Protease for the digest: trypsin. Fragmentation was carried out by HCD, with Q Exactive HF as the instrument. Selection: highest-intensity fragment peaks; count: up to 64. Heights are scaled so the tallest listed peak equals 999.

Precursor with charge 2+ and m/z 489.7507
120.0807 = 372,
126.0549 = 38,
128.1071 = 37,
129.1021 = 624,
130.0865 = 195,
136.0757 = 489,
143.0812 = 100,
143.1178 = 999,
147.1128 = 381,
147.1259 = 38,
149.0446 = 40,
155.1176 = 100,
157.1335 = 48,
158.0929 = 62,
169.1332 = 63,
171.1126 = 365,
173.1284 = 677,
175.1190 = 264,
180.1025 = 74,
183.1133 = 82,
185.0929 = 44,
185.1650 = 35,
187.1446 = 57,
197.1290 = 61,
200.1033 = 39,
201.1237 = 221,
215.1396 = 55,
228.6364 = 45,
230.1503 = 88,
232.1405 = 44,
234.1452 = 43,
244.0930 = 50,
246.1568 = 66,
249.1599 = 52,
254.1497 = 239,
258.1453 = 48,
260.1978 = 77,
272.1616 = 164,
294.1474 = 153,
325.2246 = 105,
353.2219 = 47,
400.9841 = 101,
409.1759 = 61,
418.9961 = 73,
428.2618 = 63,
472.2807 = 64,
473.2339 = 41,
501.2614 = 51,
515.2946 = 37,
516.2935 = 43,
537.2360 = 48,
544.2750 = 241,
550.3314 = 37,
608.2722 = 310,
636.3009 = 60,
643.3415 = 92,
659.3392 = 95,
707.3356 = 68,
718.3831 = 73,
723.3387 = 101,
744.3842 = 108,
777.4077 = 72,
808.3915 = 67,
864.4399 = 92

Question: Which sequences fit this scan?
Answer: GLTVAQDM(ox)K
How sure: 99%

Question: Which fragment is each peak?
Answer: 129.1021 -> y1-H2O, 130.0865 -> y1-NH3, 143.1178 -> a2, 147.1128 -> y1, 171.1126 -> b2, 230.1503 -> y2-CH4SO, 254.1497 -> b3-H2O, 272.1616 -> b3, 294.1474 -> y2, 353.2219 -> b4-H2O, 409.1759 -> y3, 473.2339 -> y4-CH4SO, 537.2360 -> y4, 544.2750 -> y5-CH4SO, 608.2722 -> y5, 643.3415 -> y6-CH4SO, 707.3356 -> y6, 808.3915 -> y7

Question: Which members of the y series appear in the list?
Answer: y1, y2, y3, y4, y5, y6 and y7.

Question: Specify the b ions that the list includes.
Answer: b2 and b3.